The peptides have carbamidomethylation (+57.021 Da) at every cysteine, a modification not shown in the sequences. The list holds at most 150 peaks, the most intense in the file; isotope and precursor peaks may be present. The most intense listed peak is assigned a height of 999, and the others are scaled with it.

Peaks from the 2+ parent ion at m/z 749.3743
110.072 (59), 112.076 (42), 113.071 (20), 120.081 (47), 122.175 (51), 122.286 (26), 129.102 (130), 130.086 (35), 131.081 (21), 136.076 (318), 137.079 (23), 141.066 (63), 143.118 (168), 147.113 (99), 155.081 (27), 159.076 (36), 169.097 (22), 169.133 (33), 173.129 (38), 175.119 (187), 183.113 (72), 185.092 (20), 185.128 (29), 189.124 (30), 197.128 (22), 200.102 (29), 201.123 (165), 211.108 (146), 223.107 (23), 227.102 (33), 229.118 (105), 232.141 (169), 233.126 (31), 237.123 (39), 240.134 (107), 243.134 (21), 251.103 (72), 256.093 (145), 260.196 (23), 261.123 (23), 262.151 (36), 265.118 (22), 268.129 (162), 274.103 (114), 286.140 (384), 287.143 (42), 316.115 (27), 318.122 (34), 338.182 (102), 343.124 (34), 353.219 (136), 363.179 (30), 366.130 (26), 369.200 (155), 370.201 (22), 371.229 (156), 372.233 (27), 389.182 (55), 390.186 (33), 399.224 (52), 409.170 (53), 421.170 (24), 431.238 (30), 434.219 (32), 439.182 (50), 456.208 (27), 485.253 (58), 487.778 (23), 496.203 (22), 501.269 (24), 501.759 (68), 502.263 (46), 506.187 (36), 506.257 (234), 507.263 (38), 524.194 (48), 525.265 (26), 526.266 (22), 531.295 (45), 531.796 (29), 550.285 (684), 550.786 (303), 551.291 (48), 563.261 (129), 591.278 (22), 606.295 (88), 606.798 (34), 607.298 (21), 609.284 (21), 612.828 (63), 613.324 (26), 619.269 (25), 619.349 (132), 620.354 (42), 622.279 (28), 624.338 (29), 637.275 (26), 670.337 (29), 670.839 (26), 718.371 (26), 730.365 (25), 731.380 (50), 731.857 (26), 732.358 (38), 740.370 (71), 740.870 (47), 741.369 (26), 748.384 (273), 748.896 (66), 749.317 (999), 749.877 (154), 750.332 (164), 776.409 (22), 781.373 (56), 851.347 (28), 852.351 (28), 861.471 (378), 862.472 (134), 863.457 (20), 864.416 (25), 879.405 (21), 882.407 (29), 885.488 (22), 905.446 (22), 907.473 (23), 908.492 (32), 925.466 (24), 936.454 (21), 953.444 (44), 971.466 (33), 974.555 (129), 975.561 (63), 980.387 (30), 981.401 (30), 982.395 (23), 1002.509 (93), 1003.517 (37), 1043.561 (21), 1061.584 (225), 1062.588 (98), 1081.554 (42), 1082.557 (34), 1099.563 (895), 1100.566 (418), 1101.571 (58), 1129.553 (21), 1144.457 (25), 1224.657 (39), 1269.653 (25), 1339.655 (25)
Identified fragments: imm H (110.072), a2 (131.081), imm Y (136.076), imm Y isotope (137.079), b2-H2O (141.066), b2 (159.076), y1 (175.119), y2 (232.141), b3-H2O (256.093), b3 (274.103), int DYS (366.130), y3 (369.200), y3 isotope (370.201), y7^2+ (431.238), y8^2+ (487.778), a5 (496.203), b5-H2O (506.187), y4 (506.257), y4 isotope (507.263), b5 (524.194), y9^2+ (531.295), y9^2+ isotope (531.796), a6 (609.284), y10^2+ (612.828), y10^2+ isotope (613.324), b6-H2O (619.269), y5 (619.349), y5 isotope (620.354), b6 (637.275), y11^2+ (670.337), y11^2+ isotope (670.839), y6-H2O (730.365), b7-H2O (732.358), precursor-H2O^2+ (740.370), precursor-H2O^2+ isotope (740.870), precursor-H2O^2+ 2nd isotope (741.369), y7 (861.471), y7 isotope (862.472), b8 (879.405), y8 (974.555), y8 isotope (975.561), y9-H2O (1043.561), y9 (1061.584), y9 isotope (1062.588), b10 (1129.553), y10 (1224.657), y11 (1339.655)
Possible sequences:
1. GTDYSILEIHHGR, 99%
Modified residues: none
Chemical formula: C65H100N20O21
Calculated monoisotopic mass: 1496.7372 Da
Mass error: -2.1 ppm
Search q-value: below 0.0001
Protein match: Protocadherin Fat 1 (FAT1, Q14517)
Observed mass: 1496.734 Da

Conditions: The sample analysed here came from Homo sapiens. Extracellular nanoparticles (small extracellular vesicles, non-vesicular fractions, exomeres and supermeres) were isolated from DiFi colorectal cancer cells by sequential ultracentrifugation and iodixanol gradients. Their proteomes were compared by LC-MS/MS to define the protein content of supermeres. Digestion: trypsin. Which instrument and fragmentation? Q Exactive Plus and HCD.